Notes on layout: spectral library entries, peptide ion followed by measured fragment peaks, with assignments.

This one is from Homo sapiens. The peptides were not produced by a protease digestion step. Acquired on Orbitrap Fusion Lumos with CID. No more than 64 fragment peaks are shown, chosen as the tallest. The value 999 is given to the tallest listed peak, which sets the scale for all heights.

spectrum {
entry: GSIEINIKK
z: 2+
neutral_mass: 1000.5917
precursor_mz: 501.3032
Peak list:
147.1126   44 = y1
151.0691   53
151.0767   28
178.2594   843
200.1391   45 = int(IN-CO)
212.1391   33
215.1387   53 = int(IE-CO)
228.1337   37 = int(IN)
240.1341   193 = b3-H2O
242.1854   32 = int(IK)
243.1338   122 = int(IE)
247.1287   30
257.1970   37 = y2-H2O
260.1964   37
275.2077   92 = y2
341.2171   27 = int(INI)
351.1653   28
359.1921   60 = a4
363.7293   47 = y6-H2O 2+
369.1767   102 = b4-H2O
372.7338   42 = y6 2+
387.1870   115 = b4
388.2920   55 = y3
420.2712   26 = y7-H2O 2+
422.7598   29
426.2039   93
429.2759   654 = y7 2+
435.2159   28
463.7867   43 = y8-H2O 2+
466.2999   31
469.3131   25 = int(INIK)
470.2604   35 = int(IEIN)
472.2777   29
472.7925   100 = y8 2+
474.7795   97
482.2611   66 = b5-H2O
483.2539   29
483.2950   131
483.7278   28
483.7866   97
484.3153   33
485.3082   67 = y4-NH3
596.3029   35 = b6-H2O
597.2902   39 = b6-NH3
597.4073   27
598.3949   31 = y5-NH3
614.3096   44 = b6
615.4186   758 = y5
628.4003   24
640.4042   55
692.3623   81
709.3853   89 = b7-H2O
710.3728   128 = b7-NH3
725.3824   25
726.4529   88 = y6-H2O
727.3905   128 = b7
731.4282   56
737.3595   29
743.3935   54
744.4617   999 = y6
852.3849   36
855.4893   42 = b8
857.5468   128 = y7
873.5019   55
}
How sure: 99%

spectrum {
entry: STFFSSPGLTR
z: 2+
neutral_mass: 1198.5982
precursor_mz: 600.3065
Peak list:
178.2602   821
267.1493   44 = int(FF-CO)
276.1659   135 = y2
286.1392   155
295.1444   44 = int(FF)
318.1441   387 = b3-H2O
336.1544   144 = b3
347.2031   427
433.2753   254
442.2774   44
455.2288   142 = a4
458.2757   43
460.2874   331
465.2133   51 = b4-H2O
483.2233   281 = b4
488.2524   48
497.2604   188 = y9-H2O 2+
498.7939   53
506.2654   548 = y9 2+
507.3073   353
508.7856   47
514.7384   44
527.2834   163
534.2426   54
543.3248   862 = y5
548.8532   44
552.2418   87 = b5-H2O
558.2866   52
562.8229   42
570.2565   165 = b5
573.2808   49
573.3271   42
575.6376   44
576.3129   53
580.3238   52
582.0234   70
582.2878   356
582.3347   115
582.5972   68
582.6474   108
582.7975   121
609.2989   58
621.2673   115
630.3570   510 = y6
639.2784   174 = b6-H2O
657.2878   175 = b6
673.3973   393
674.6770   145
681.3693   57
717.3879   999 = y7
723.3693   119
740.3905   260
750.4006   45
786.4801   381
836.4518   65
853.4780   258
864.4554   623 = y8
914.5390   461
922.4631   46
924.5131   144
1011.5270   139 = y9
1025.5613   137
1028.4733   188
1036.5231   53
}
How sure: 99%

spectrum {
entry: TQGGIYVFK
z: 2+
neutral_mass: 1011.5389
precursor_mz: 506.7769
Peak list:
151.0670   14
151.0744   71
178.2567   797
178.2664   44
178.2708   13
195.0764   82
202.1077   43
212.1031   42 = b2-H2O
230.1133   251 = b2
269.1252   13 = b3-H2O
284.1854   28
284.6831   45
294.1810   52 = y2
301.0586   24
324.2160   27
327.2013   54
384.7355   114
393.1626   13
393.2473   13 = y3
406.2580   63
412.2749   11
412.6075   12
419.2317   14
425.7747   47
428.2350   39
440.7925   26
447.2476   13
456.2543   11 = y8 2+
460.2052   25
462.2449   14
462.2821   14
467.2444   40
467.7376   117
470.2525   12
471.1859   11
471.2477   50
478.9778   21
480.2522   89
485.2874   15
488.2063   38
488.2615   65
488.3284   12
489.1939   42
489.2605   189
489.2997   14
489.3309   31
489.3705   20
490.0573   25
491.0540   39
491.4960   14
535.0717   11
556.3132   58 = y4
609.3632   23
645.8467   14
669.3972   14 = y5
685.3919   43
692.4015   14
719.3715   11 = b7
726.4194   90 = y6
728.4346   52
783.4399   999 = y7
855.4590   19
894.4753   23 = y8-NH3
}
How sure: 99%

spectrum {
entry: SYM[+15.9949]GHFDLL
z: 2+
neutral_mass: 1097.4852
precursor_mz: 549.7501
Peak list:
151.0844   210
178.2543   116
178.2643   191
223.1070   186 = a2
239.0945   105
245.1853   70 = y2
251.1019   81 = b2
295.1027   54
347.1232   59
359.0973   112
369.0907   378
369.1208   98
382.2571   33
386.0443   141
403.1347   51
404.0555   32
418.6543   67 = b7-H2O 2+
421.1442   203
427.6589   28 = b7 2+
439.2597   29
445.0932   58
452.2011   55
459.2772   26
461.1967   106
470.1020   59
470.2037   543
475.1958   413 = b8-H2O 2+
482.1014   199
484.2016   576 = b8 2+
500.1117   138
504.1060   53
509.2432   29
514.2109   55
514.4963   29
517.7479   82 = precursor-CH4SO 2+
518.2373   79
523.6678   31
526.7463   264
531.1415   426
531.1912   74
531.5927   36
531.7401   293
532.2703   403
533.1376   264
556.1944   68
559.0695   59
562.5385   47
565.4922   73
566.5887   83
570.7930   31
570.9993   75
589.1752   57
592.2169   92 = b5
683.3516   49 = y6-H2O
701.3594   162 = y6
717.3006   58
739.2863   76 = b6
804.3316   59
830.3861   106 = y7-H2O
836.3021   136 = b7-H2O
848.3958   366 = y7
854.3126   316 = b7
949.3900   84 = b8-H2O
967.3967   999 = b8
}
How sure: 99%

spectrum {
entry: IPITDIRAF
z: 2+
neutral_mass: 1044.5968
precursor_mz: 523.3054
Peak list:
151.0855   141
165.0543   24
178.2526   34
178.2621   328
182.0810   194
183.1487   72 = a2
211.1438   92 = b2
227.1746   41
257.0775   22
283.0483   24
295.1645   245
301.1041   50
326.1703   48
345.1300   39
367.2390   25
376.2443   100
393.2245   44 = y3
408.2473   79
418.7897   126
423.7810   206
427.2171   45 = int(PITD)
432.7859   397
442.2925   22
454.2759   78
456.2935   88
457.7563   116 = y8-H2O 2+
460.3053   138
462.3181   22
466.7628   999 = y8 2+
469.2100   42
473.3022   41
478.2412   42
478.3153   252
479.2211   180
479.3466   55
487.2299   45
487.3514   80
495.2194   538
501.7032   24
505.1652   48
505.2029   91
505.2386   40
505.3267   29
505.3624   502
506.3099   321 = y4
507.1031   60
534.6566   25
538.3976   43
540.3025   148 = b5
548.4053   52
549.7228   68
550.1850   61
560.7377   35
567.3616   59
621.3344   157 = y5
638.3955   201
642.3450   90
680.4451   24
719.4584   46
722.3832   414 = y6
751.4813   598
835.4659   267 = y7
864.5655   664
932.5209   87 = y8
}
How sure: 99%